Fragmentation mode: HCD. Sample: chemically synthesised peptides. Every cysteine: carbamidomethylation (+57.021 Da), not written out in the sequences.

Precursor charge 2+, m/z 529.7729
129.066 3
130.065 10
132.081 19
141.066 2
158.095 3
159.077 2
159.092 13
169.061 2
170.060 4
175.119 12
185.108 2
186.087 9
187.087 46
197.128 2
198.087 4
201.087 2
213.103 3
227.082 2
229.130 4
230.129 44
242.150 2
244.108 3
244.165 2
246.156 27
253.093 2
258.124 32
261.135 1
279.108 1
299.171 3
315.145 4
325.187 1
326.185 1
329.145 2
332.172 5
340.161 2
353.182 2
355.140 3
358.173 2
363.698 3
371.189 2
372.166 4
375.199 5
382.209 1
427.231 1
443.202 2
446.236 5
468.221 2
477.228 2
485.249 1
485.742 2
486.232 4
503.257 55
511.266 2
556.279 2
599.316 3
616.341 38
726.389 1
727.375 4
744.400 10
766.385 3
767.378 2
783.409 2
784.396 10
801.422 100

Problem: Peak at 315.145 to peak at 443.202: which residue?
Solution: The peaks are 128.057 apart, matching glutamine (Q) with residue mass 128.059.

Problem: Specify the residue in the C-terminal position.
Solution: Arginine, R.

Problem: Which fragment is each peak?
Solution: 129.066 = int. GA | 158.095 = y1-NH3 | 159.092 = immonium W | 175.119 = y1 | 186.087 = int. GQ | 201.087 = int. AE | 229.130 = y2-NH3 | 230.129 = a2 | 242.150 = int. QL | 244.108 = int. WG | 246.156 = y2 | 258.124 = b2 | 299.171 = int. GQL | 315.145 = b3 | 329.145 = int. GAEA | 358.173 = y3-NH3 | 363.698 = y7-H2O^2+ | 372.166 = int. WGQ | 375.199 = y3 | 443.202 = b4 | 446.236 = y4 | 485.249 = y5-H2O | 485.742 = y9-NH3^2+ | 486.232 = y5-NH3 | 503.257 = y5 | 599.316 = y6-NH3 | 616.341 = y6 | 726.389 = y7-H2O | 727.375 = y7-NH3 | 744.400 = y7 | 783.409 = y8-H2O | 784.396 = y8-NH3 | 801.422 = y8

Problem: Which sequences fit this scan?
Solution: AWGQLGAEAR [99%]

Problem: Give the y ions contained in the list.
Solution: y1, y2, y3, y4, y5, y6, y7 and y8.

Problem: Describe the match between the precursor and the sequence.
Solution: Expected m/z 529.7725; deviation +0.7 ppm.